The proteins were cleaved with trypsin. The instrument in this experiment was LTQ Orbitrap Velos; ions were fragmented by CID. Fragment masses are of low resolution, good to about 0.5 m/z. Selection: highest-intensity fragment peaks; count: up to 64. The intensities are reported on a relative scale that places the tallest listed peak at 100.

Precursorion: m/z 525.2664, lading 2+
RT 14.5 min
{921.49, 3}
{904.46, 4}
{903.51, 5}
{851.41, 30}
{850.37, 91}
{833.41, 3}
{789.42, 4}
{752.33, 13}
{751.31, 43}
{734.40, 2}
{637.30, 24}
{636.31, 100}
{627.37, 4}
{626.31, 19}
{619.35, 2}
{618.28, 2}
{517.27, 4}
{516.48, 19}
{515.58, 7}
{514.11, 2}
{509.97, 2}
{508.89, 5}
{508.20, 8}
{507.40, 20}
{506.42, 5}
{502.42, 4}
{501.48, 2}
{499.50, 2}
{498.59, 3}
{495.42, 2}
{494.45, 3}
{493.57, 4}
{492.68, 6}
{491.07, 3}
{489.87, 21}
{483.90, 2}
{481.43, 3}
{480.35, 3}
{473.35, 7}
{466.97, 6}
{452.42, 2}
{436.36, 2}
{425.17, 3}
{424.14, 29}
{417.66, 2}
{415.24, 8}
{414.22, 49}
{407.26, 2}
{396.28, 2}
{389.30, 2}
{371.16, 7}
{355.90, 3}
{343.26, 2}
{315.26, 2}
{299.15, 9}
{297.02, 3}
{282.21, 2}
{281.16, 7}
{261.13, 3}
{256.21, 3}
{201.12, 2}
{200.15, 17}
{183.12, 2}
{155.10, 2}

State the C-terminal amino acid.
It is lysine (K).

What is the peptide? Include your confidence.
AKVDPDYNK 0.99

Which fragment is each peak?
b2-NH3: 183.12
b2: 200.15
y2: 261.13
b3-H2O: 281.16
b3: 299.15
b4-H2O: 396.28
b4: 414.22
b4 M+1: 415.24
y3: 424.14
y3 M+1: 425.17
y8 2+: 489.87
prec-H2O 2+: 516.48
y5-H2O: 618.28
b6: 626.31
b6 M+1: 627.37
y5: 636.31
y5 M+1: 637.30
y6: 751.31
y6 M+1: 752.33
b7: 789.42
y7-NH3: 833.41
y7: 850.37
y7 M+1: 851.41
b8: 903.51

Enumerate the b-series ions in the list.
b2, b3, b4, b6, b7 and b8.

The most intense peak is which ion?
The ion observed at m/z 636.31 is y5. It represents the last 5 residues (PDYNK), charge 1+.

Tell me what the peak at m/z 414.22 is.
m/z 414.22 is identified as b4, representing the first 4 residues (AKVD), charge 1+.

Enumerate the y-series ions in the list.
y2, y3, y5, y6, y7 and y8.